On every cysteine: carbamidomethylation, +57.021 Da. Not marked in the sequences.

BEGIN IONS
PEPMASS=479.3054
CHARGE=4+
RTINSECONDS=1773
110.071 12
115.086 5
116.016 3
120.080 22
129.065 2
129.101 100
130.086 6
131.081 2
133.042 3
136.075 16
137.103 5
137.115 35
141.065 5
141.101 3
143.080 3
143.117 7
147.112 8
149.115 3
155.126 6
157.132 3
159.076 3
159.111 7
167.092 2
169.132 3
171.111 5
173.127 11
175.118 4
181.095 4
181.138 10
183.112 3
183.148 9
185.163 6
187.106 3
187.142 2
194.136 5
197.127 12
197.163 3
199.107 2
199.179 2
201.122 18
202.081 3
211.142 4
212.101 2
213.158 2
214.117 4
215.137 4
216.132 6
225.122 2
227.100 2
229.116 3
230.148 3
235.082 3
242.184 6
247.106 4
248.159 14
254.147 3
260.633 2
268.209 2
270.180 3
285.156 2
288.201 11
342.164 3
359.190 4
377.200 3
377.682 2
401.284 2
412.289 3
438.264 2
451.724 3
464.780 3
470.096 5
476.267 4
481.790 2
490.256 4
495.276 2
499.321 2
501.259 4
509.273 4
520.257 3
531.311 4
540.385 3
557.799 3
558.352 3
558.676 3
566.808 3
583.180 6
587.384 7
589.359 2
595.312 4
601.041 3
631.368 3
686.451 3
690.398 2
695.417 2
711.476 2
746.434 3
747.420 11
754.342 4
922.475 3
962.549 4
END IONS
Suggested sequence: IKLGLKSLVSKGTLVQ[Deamidated]TK (70%); else IKLGIKSLVSKGTLVQ[Deamidated]TK (30%)
The sequence fits with Ile and with Leu.
Peak annotations under the best match:
mz,ion
129.101,y1-H2O
248.159,y2
747.420,y7
147.112,y1
242.184,b2
130.086,y1-NH3
476.267,y4
962.549,y9
359.190,y3-H2O
531.311,y10++
631.368,y12++
412.289,b4
169.132,b3-H2O++
377.200,y3
230.148,y2-H2O
601.041,y17+++
438.264,y8++
695.417,y13++
589.359,y5
690.398,y6

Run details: Species of origin: Homo sapiens. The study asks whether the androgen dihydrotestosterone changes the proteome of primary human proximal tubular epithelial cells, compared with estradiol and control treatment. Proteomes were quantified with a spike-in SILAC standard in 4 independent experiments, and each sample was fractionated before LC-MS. Primary human proximal tubular epithelial cells treated with hormones; lysates mixed with heavy SILAC spike-in standard, digested, fractionated (about 9 fractions per sample), analysed by LC-MS/MS on a Q Exactive. Sample details: material: primary proximal tubular epithelial cells; method: SILAC spike-in (heavy reference), Q Exactive. Fragmented using HCD.